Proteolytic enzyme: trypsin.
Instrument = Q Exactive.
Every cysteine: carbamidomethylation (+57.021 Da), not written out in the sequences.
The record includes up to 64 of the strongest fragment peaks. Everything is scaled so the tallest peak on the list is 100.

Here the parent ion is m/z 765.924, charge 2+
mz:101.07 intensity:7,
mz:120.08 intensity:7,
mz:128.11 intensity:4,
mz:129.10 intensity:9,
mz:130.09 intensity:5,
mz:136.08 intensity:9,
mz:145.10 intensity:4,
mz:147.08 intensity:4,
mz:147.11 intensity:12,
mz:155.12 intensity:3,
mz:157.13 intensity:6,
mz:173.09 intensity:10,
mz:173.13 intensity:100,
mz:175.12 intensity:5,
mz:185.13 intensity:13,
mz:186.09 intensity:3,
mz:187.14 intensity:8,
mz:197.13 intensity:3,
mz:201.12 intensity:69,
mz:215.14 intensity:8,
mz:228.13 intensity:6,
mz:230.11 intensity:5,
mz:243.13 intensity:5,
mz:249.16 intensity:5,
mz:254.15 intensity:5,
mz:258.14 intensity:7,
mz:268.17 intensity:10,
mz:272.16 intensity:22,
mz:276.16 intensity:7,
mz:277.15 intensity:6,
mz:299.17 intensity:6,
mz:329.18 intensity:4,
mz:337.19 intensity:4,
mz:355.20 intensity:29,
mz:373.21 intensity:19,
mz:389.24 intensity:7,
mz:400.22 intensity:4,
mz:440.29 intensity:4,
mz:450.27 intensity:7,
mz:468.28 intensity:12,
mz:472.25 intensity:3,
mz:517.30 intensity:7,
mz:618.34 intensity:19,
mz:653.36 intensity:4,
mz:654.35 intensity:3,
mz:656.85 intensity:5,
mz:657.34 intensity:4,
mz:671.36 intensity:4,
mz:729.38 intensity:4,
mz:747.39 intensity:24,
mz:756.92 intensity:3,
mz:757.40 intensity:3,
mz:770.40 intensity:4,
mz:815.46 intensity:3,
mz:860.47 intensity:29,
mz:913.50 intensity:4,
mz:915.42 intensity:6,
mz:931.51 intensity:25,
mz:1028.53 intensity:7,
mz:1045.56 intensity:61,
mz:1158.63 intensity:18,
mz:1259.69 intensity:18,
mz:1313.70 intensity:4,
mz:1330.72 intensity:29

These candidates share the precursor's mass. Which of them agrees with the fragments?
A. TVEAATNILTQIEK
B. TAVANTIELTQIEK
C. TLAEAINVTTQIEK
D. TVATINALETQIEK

Choice D, TVATINALETQIEK. Matched b and y ions stand at 9 for A, 11 for B, 7 for C and 17 for D.

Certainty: confident, 99%
Marked peaks: 147.11 [y1] | 276.16 [y2] | 389.24 [y3] | 517.30 [y4] | 618.34 [y5] | 747.39 [y6] | 860.47 [y7] | 931.51 [y8] | 1045.56 [y9] | 1158.63 [y10] | 1259.69 [y11] | 1330.72 [y12] | 201.12 [b2] | 272.16 [b3] | 373.21 [b4] | 671.36 [b7] | 913.50 [b9] | 129.10 [y1-H2O] | 130.09 [y1-NH3] | 258.14 [y2-H2O] | 729.38 [y6-H2O] | 1028.53 [y9-NH3] | 1313.70 [y12-NH3] | 656.85 [y12-H2O^2] | 254.15 [b3-H2O] | 355.20 [b4-H2O] | 468.28 [b5-H2O] | 653.36 [b7-H2O] | 654.35 [b7-NH3] | 173.13 [a2] | 756.92 [precursor-H2O^2] | 757.40 [precursor-NH3^2] | 145.10 [int(AT-CO)] | 157.13 [int(AL-CO)] | 173.09 [int(AT)] | 185.13 [int(AL)] | 186.09 [int(NA)] | 187.14 [int(TI-CO)] | 197.13 [int(TI-H2O)] | 215.14 [int(TI)] | 228.13 [int(IN)] | 230.11 [int(TQ)] | 243.13 [int(LE)] | 299.17 [int(INA)] | 329.18 [int(TIN)] | 400.22 [int(ATIN)] | 101.07 [immonium Q]